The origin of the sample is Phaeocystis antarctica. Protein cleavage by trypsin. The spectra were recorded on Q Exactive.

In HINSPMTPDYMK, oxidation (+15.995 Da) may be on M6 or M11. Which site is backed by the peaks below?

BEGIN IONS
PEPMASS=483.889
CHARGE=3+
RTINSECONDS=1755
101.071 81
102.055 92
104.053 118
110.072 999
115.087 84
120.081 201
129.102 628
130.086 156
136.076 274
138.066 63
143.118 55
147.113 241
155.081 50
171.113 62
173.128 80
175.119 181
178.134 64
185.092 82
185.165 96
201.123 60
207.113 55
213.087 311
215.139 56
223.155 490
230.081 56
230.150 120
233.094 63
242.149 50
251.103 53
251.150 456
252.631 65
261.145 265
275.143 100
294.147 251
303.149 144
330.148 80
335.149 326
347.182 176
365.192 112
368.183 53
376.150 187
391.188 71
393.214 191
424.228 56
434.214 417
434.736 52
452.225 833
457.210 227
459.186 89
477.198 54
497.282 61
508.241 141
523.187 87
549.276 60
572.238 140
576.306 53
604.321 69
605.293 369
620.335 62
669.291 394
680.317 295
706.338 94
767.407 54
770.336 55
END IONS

The modification sits at M11, so the peptide is HINSPMTPDYM[Oxidation]K. The signal assigned to y5^2 at 335.149, y5 at 669.291 and b6 at 680.317 is compatible with M11 and not with M6.

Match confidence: 99%
Fragment matches: {"147.113": "y1", "294.147": "y2", "457.210": "y3", "572.238": "y4", "669.291": "y5", "335.149": "y5^2", "770.336": "y6", "251.150": "b2", "365.192": "b3", "452.225": "b4", "549.276": "b5", "275.143": "b5^2", "680.317": "b6", "391.188": "b7^2", "129.102": "y1-18", "130.086": "y1-17", "230.150": "y2-64", "393.214": "y3-64", "508.241": "y4-64", "605.293": "y5-64", "303.149": "y5-64^2", "706.338": "y6-64", "347.182": "b3-18", "434.214": "b4-18", "223.155": "a2", "424.228": "a4", "185.092": "SP internal", "213.087": "PD internal", "233.094": "MT internal", "330.148": "PMT internal", "376.150": "PDY internal", "477.198": "TPDY internal", "523.187": "PDYM[Oxidation] internal", "104.053": "imm. M", "110.072": "imm. H", "136.076": "imm. Y"}